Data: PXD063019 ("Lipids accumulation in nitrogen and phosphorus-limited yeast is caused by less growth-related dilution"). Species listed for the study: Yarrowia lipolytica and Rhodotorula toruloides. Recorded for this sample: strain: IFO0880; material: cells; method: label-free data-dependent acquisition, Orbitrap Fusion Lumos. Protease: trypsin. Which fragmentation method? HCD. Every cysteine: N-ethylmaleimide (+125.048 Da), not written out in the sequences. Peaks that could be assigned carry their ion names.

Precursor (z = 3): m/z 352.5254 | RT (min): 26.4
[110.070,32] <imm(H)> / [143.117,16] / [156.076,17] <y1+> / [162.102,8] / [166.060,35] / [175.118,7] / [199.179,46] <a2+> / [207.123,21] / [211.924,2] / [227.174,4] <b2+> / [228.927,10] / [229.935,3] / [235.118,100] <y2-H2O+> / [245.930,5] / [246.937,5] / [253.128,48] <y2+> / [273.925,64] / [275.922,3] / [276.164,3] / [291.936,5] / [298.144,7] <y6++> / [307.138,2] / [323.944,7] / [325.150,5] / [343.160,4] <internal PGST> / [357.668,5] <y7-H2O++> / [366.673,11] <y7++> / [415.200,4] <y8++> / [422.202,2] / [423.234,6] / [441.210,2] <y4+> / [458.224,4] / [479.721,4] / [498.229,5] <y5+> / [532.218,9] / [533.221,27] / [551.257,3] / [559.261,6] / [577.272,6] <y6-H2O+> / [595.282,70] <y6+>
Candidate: LIPHPGSTPH
Conf.: 0.99
Also possible: none in contention
Modifications: none; Precursor error: -1.5 ppm; Explained intensity: 58%; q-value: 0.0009; Cleavage: one end was not made by the enzyme